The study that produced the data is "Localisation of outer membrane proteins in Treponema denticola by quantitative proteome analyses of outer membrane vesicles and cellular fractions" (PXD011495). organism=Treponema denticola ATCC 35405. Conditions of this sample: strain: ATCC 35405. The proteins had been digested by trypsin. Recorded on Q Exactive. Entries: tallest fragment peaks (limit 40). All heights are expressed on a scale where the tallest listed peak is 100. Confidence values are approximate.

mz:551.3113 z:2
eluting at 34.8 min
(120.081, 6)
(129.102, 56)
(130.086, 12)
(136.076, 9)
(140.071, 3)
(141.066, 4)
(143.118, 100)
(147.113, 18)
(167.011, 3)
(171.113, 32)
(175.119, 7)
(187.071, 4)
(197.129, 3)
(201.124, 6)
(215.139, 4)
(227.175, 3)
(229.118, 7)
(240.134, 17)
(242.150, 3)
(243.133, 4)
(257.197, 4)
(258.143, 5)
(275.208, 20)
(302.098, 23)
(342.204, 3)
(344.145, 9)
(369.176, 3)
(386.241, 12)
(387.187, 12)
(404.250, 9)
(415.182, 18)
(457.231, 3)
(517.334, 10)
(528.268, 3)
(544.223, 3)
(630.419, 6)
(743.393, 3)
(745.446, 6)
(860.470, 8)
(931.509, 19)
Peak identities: y1 +K (147.11); y2 +K (275.21); y3 +E (404.25); y4 +I (517.33); y5 +I (630.42); y6 +D (745.45); y7 +D (860.47); y8 +A (931.51); b2 +AV (171.11); b3 +A (242.15); y1-18 (129.10); y1-17 (130.09); y2-18 (257.20); y3-18 (386.24); a2 (143.12); internal AD (187.07); internal DI-28 (201.12); internal IE-28 (215.14); internal II (227.18); internal DI (229.12); internal EK-18 (240.13); internal IE (243.13); internal EK (258.14); internal ADD (302.10); internal DII (342.20); internal DDI (344.15); internal ADDI (415.18); internal DDII (457.23)
Interpretation: AVADDIIEKK (0.99)
Modified residues: none; Formula: C48H84N12O17; Calculated monoisotopic mass: 1100.6077 Da; Bonds covered: 8 of 9; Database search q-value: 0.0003; Organism: Treponema denticola; Neutral mass: 1100.608 Da; Order not shown by the fragments: A1-V2